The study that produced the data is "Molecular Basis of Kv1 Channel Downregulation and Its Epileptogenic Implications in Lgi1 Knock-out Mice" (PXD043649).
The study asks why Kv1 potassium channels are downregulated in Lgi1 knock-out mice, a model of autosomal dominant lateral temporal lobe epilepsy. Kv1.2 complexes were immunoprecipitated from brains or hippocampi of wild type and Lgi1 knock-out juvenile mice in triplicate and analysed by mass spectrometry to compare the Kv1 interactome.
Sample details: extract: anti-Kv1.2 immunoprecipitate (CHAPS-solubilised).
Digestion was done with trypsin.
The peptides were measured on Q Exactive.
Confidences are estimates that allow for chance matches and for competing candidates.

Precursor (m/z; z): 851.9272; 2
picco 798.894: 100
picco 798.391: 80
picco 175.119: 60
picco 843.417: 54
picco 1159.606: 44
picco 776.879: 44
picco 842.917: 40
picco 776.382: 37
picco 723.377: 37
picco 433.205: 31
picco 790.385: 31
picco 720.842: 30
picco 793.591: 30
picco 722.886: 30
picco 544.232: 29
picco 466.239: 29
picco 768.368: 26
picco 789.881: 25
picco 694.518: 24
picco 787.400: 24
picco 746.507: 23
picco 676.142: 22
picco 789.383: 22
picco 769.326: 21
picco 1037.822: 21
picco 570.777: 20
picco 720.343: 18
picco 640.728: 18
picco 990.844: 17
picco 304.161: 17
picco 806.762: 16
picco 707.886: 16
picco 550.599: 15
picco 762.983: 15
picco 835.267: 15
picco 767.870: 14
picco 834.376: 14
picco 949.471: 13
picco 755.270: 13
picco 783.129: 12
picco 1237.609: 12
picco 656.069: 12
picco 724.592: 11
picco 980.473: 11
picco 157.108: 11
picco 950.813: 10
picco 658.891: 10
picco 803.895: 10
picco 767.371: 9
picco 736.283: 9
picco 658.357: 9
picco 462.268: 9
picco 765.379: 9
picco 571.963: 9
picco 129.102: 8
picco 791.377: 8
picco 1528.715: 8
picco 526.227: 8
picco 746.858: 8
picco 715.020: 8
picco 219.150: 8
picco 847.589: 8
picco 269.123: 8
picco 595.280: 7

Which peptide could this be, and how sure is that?
EEERPLPEKEYQR, very high, 99%

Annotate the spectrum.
{"y1-H2O": 157.108, "y1": 175.119, "y3": 466.239, "b4-H2O": 526.227, "b4": 544.232, "y4": 595.280, "y10++": 658.357, "y11++": 722.886, "y5": 723.377, "y12++": 787.400, "p-H2O++": 842.917, "p-NH3++": 843.417, "y7": 949.471, "b8": 980.473, "y9": 1159.606, "b10": 1237.609, "b12": 1528.715}

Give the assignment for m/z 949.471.
m/z 949.471 is labelled y7, which refers to the last 7 residues (PEKEYQR), charge 1+.

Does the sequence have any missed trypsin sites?
1, C-terminal to K9.

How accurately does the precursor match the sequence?
+4.5 ppm, based on a calculated m/z of 851.9234.

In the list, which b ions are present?
b4, b8, b10 and b12.